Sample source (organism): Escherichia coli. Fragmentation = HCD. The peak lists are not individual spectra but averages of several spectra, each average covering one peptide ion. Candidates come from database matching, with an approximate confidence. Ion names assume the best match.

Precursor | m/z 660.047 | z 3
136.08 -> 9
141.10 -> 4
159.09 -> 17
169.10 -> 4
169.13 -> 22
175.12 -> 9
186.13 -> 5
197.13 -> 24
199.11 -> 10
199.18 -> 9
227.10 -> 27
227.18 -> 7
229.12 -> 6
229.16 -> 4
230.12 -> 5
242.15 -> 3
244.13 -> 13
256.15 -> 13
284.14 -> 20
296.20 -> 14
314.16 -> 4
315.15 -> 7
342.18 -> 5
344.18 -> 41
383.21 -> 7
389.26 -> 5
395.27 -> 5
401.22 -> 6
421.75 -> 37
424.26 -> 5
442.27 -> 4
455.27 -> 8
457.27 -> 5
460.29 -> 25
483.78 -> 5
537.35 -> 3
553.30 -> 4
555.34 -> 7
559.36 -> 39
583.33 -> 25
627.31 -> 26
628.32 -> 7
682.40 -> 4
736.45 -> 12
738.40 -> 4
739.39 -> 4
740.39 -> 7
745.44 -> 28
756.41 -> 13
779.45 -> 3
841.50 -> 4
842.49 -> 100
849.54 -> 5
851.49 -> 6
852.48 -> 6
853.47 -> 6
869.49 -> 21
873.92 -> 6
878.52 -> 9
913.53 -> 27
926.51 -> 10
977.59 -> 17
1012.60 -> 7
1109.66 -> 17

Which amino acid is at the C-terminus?
Arginine, R.

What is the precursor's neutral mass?
Applying (m/z − 1.00728) × 3 yields 1977.119 Da.

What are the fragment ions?
175.12,y(1)
389.26,y(3)
460.29,y(4)
559.36,y(5)
745.44,y(6)
842.49,y(7)
421.75,y(7)++
913.53,y(8)
457.27,y(8)++
1012.60,y(9)
1109.66,y(10)
227.18,b(2)
756.41,b(7)
869.49,b(8)
186.13,y(3)-H2O++
738.40,b(7)-H2O
739.39,b(7)-NH3
851.49,b(8)-H2O
199.18,a(2)
841.50,a(8)
141.10,internal-AP-CO
169.10,internal-AP
169.13,internal-PV-CO
197.13,internal-PV
242.15,internal-AGL
256.15,internal-PW-CO
284.14,internal-PW
315.15,internal-WQ
383.21,internal-PWV
159.09,W immonium
852.48,b(8)-H2O M+1
853.47,b(8)-H2O M+2

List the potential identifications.
LLWQSAGLPVAPWVALTR [very strong, 99%]

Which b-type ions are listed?
b2, b7 and b8.

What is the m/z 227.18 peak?
For m/z 227.18, the assignment is b(2): the first 2 residues (LL), charge 1+.

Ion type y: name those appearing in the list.
y1, y3, y4, y5, y6, y7, y8, y9 and y10.

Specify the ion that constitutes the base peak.
Peak at m/z 842.49, assigned y(7): the last 7 residues (PWVALTR), charge 1+.